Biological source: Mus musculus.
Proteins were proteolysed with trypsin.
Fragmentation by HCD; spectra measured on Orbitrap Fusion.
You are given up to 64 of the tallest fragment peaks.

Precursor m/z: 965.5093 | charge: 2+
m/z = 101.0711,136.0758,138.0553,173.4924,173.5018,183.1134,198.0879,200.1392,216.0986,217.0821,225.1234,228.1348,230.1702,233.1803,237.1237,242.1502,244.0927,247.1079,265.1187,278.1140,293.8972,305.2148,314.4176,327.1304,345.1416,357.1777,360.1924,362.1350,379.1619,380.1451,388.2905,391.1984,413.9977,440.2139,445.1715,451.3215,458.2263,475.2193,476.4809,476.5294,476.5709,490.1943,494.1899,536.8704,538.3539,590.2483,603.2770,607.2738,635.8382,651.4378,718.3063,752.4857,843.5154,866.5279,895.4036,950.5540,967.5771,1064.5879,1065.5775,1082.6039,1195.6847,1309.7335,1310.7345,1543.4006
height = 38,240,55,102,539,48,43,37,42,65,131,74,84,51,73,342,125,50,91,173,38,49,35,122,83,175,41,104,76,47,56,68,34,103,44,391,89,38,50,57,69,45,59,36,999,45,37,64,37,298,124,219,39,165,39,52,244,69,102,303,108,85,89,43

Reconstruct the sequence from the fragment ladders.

With a charge of 2+, the precursor at m/z 965.5093 amounts to 1929.004 Da as a neutral molecule.

From the C-terminus, the y series, with water plus one proton (19.018) as its origin:
y1 451.3215: +432.3037 = K(+304.21)
y2 538.3539: +87.0324 = S
y3 651.4378: +113.0839 = L/I
y4 752.4857: +101.0479 = T
y5 866.5279: +114.0422 = N
y6 967.5771: +101.0492 = T
y7 1082.6039: +115.0268 = D
y8 1195.6847: +113.0808 = L/I
y9 1309.7335: +114.0488 = N
Step from the final y ion to the whole peptide (MH+): 620.28 = an unread stretch

Starting from a proton (1.007), the b series reads from the N-terminus:
b2 242.1502: +241.1429 = a gap that fits L/I + Q (order open)
b3 357.1777: +115.0275 = D
b4 458.2263: +101.0486 = T

Given the precursor mass, the b ion at 458.2263 and the y ion at 1309.7335 break bonds that are 163.06 apart: Y

These steps get as far as <gap 241.1429>DTYNLDTNTLSK[TMTpro], leaving the gaps open. L = Leu or Ile.

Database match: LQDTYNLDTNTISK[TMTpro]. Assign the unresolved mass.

Gap 241.1429 -> LQ (241.143)
The peptide's calculated mass is 1929.002 Da.

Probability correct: 0.99
Marked peaks:
- 538.3539: y2
- 451.3215: y1
- 242.1502: b2
- 1082.6039: y7
- 651.4378: y3
- 967.5771: y6
- 136.0758: imm Y
- 752.4857: y4
- 357.1777: b3
- 278.1140: internal YN
- 866.5279: y5
- 225.1234: b2-NH3
- 244.0927: internal QD
- 718.3063: b6-NH3
- 327.1304: internal QDT-H2O
- 1195.6847: y8
- 362.1350: internal DTY-H2O
- 440.2139: b4-H2O
- 1065.5775: y7-NH3
- 265.1187: internal TY
- 458.2263: b4
- 1310.7345: y9 isotope
- 1309.7335: y9
- 345.1416: internal QDT
- 379.1619: internal TYN
- 228.1348: internal NL
- 237.1237: internal TY-CO
- 1064.5879: y7-H2O
- 391.1984: internal YNL
- 217.0821: internal DT
- 494.1899: internal DTYN
- 950.5540: y6-NH3
- 247.1079: internal TY-H2O
- 305.2148: whole tag
- 380.1451: internal DTY
- 198.0879: internal TN-H2O
- 216.0986: internal TN
- 101.0711: imm Q
- 603.2770: b5-H2O
- 200.1392: internal NL-CO